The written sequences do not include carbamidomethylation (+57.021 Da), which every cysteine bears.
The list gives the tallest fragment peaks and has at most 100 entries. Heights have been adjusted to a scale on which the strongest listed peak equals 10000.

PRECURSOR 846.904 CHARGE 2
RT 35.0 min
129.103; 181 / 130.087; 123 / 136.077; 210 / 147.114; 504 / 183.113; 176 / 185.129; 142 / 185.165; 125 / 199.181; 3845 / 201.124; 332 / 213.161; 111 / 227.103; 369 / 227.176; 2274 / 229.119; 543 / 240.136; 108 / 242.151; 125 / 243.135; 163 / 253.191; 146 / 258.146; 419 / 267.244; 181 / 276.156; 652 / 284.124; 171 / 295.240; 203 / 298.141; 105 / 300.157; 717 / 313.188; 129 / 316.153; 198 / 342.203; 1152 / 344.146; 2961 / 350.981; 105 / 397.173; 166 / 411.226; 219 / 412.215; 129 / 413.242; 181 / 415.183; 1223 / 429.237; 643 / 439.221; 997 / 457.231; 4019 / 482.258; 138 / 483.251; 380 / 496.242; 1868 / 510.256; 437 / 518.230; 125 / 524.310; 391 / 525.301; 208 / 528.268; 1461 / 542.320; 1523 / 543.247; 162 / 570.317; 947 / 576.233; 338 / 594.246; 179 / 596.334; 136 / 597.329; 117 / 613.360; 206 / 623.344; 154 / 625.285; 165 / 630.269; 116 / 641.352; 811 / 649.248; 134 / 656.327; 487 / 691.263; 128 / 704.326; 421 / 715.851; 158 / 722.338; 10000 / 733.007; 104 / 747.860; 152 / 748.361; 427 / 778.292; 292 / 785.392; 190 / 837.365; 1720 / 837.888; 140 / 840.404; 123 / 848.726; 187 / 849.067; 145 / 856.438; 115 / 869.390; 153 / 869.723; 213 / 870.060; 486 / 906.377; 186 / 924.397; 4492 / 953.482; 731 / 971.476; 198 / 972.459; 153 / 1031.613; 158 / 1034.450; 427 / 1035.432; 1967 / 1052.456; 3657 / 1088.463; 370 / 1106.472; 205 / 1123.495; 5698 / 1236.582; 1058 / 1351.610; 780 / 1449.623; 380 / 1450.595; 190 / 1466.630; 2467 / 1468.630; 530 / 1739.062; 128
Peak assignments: 147.114 = y1 +K, 276.156 = y2 +E, 439.221 = y3 +Y, 496.242 = y4 +G, 625.285 = y5 +E, 722.338 = y6 +P, 837.365 = y7 +D, 924.397 = y8 +S, 1052.456 = y9 +Q, 1123.495 = y10 +A, 1236.582 = y11 +L, 1351.610 = y12 +D, 1466.630 = y13 +D, 227.176 = b2 +LL, 342.203 = b3 +D, 457.231 = b4 +D, 570.317 = b5 +L, 641.352 = b6 +A, 856.438 = b8 +QS, 971.476 = b9 +D, 129.103 = y1-18, 130.087 = y1-17, 258.146 = y2-18, 704.326 = y6-18, 1034.450 = y9-18, 1035.432 = y9-17, 1106.472 = y10-17, 623.344 = b6-18, 199.181 = a2, 429.237 = a4, 542.320 = a5, 613.360 = a6, 185.129 = LA internal, 201.124 = LD-28 internal, 227.103 = PE internal, 229.119 = LD internal, 284.124 = PEG internal, 300.157 = DLA internal, 313.188 = LAQ internal, 344.146 = LDD internal, 415.183 = DDLA internal, 576.233 = PEGYE internal, 136.077 = imm Y
Call: LLDDLAQSDPEGYEK (prob. 99%)
Elemental formula: C73H113N17O29
Theoretical neutral mass: 1691.7890 Da
Explained intensity: 83%
Taxon: Homo sapiens
Neutral mass: 1691.793 Da

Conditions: The sample was sourced from Homo sapiens. Fragmentation used: HCD.